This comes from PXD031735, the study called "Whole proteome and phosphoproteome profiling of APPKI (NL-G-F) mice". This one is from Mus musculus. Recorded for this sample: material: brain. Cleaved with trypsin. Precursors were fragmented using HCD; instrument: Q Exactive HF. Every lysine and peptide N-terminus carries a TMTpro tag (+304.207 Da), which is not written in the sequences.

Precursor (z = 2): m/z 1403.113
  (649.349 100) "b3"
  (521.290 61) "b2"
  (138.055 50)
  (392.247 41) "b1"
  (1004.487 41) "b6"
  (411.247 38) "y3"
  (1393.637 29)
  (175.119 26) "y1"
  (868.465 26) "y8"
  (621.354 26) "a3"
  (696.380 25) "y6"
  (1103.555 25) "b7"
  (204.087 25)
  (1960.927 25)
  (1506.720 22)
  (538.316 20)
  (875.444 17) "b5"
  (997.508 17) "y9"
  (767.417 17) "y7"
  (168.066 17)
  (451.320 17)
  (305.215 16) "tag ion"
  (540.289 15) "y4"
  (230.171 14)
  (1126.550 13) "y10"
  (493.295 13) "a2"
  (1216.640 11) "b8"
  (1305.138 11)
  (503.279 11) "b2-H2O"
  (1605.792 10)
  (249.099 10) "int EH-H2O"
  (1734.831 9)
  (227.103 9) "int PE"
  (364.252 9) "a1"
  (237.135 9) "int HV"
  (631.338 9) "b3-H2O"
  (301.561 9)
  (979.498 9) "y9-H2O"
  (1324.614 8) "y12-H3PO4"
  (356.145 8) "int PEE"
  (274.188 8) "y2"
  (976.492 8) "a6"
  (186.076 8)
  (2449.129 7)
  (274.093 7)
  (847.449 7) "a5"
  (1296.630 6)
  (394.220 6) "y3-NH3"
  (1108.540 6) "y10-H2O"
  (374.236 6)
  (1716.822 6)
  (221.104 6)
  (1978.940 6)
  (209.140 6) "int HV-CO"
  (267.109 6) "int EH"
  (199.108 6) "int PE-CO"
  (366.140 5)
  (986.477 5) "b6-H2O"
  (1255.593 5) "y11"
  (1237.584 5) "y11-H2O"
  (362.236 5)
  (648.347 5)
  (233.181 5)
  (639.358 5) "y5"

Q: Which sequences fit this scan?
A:
1. SEQPEEVLS(ph)S(ph)EEETAGVEHVR [almost certain]

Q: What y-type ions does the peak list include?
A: y1, y2, y3, y4, y5, y6, y7, y8, y9, y10 and y11.